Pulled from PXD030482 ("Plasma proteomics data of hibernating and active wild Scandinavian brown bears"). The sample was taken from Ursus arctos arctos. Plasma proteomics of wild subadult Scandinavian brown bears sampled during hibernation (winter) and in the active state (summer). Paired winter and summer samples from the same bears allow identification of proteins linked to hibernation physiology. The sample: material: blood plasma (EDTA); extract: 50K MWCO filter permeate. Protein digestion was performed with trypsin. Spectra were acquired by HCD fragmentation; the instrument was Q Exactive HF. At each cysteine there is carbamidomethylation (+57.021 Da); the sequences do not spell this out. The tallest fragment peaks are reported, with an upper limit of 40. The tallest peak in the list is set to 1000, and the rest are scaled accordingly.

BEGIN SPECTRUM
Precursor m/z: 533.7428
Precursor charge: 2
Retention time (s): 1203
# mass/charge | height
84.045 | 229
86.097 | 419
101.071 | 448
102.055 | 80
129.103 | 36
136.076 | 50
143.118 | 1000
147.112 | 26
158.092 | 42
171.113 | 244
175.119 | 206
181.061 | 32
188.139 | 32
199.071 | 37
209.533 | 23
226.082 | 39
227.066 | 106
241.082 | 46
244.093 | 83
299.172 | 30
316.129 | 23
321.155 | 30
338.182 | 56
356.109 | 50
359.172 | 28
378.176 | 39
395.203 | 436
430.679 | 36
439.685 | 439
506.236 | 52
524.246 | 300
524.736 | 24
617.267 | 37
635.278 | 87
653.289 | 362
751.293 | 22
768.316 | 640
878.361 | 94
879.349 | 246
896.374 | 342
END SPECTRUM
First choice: GLQDEEGYR - 99%
PTMs: none
Monoisotopic mass: 1065.4727 Da
Explained intensity: 92%
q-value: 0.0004
Fragment assignments: 84.045 [imm(E-H2O)], 86.097 [imm(L/I)], 101.071 [imm(Q)], 102.055 [imm(E)], 136.076 [imm(Y)], 143.118 [a(2)], 158.092 [y(1)-NH3], 171.113 [b(2)], 175.119 [y(1)], 244.093 [internal-QD], 299.172 [b(3)], 321.155 [y(2)-NH3], 338.182 [y(2)], 378.176 [y(3)-NH3], 395.203 [y(3)], 439.685 [y(7)-H2O++], 506.236 [y(4)-H2O], 524.246 [y(4)], 524.736 [precursor-H2O++], 635.278 [y(5)-H2O], 653.289 [y(5)], 751.293 [y(6)-NH3], 768.316 [y(6)], 878.361 [y(7)-H2O], 879.349 [y(7)-NH3], 896.374 [y(7)]